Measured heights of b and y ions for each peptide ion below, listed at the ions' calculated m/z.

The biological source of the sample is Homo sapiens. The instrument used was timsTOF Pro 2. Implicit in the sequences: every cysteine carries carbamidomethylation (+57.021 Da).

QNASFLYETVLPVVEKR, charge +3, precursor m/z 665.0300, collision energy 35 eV
mz 303.214 intens 43 = y2,
mz 364.227 intens 20 = y6^2,
mz 420.769 intens 19 = y7^2,
mz 432.257 intens 17 = y3,
mz 520.827 intens 9 = y9^2,
mz 531.325 intens 29 = y4,
mz 630.393 intens 8 = y5,
mz 661.330 intens 55 = b6,
mz 666.880 intens 61 = y11^2,
mz 727.446 intens 100 = y6,
mz 824.394 intens 20 = b7,
mz 840.472 intens 40 = y14^2,
mz 840.530 intens 22 = y7,
mz 939.599 intens 38 = y8,
mz 1040.646 intens 36 = y9,
mz 1169.689 intens 34 = y10,
mz 1332.752 intens 9 = y11

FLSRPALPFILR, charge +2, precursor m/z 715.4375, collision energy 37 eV
mz 261.160 intens 68 = b2,
mz 504.293 intens 80 = b4,
mz 645.408 intens 45 = y5,
mz 758.492 intens 10 = y6,
mz 785.467 intens 63 = b7,
mz 829.529 intens 32 = y7,
mz 926.582 intens 100 = y8,
mz 1029.588 intens 38 = b9,
mz 1255.756 intens 20 = b11

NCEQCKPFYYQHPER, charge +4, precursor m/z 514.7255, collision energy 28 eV
mz 269.640 intens 50 = y4^2,
mz 401.214 intens 100 = y3,
mz 415.201 intens 17 = y6^2,
mz 459.184 intens 30 = b7^2,
mz 496.733 intens 53 = y7^2,
mz 532.182 intens 37 = b4,
mz 538.273 intens 47 = y4,
mz 570.267 intens 35 = y8^2,
mz 614.250 intens 29 = b9^2,
mz 618.793 intens 57 = y9^2,
mz 666.332 intens 52 = y5,
mz 682.841 intens 7 = y10^2,
mz 820.308 intens 48 = b6,
mz 829.395 intens 52 = y6,
mz 891.407 intens 23 = y13^2,
mz 971.422 intens 40 = y14^2,
mz 992.458 intens 21 = y7,
mz 1139.527 intens 14 = y8,
mz 1236.580 intens 24 = y9

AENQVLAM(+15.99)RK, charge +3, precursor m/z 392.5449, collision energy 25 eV
mz 443.188 intens 97 = b4,
mz 450.249 intens 34 = y3,
mz 521.286 intens 100 = y4,
mz 634.370 intens 97 = y5,
mz 733.439 intens 41 = y6

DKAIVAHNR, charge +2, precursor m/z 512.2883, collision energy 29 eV
mz 244.129 intens 9 = b2,
mz 289.162 intens 9 = y2,
mz 315.166 intens 15 = b3,
mz 426.221 intens 12 = y3,
mz 428.250 intens 15 = b4,
mz 497.258 intens 86 = y4,
mz 527.319 intens 5 = b5,
mz 596.326 intens 100 = y5,
mz 598.356 intens 4 = b6,
mz 709.410 intens 44 = y6,
mz 735.415 intens 2 = b7,
mz 780.448 intens 53 = y7,
mz 849.458 intens 4 = b8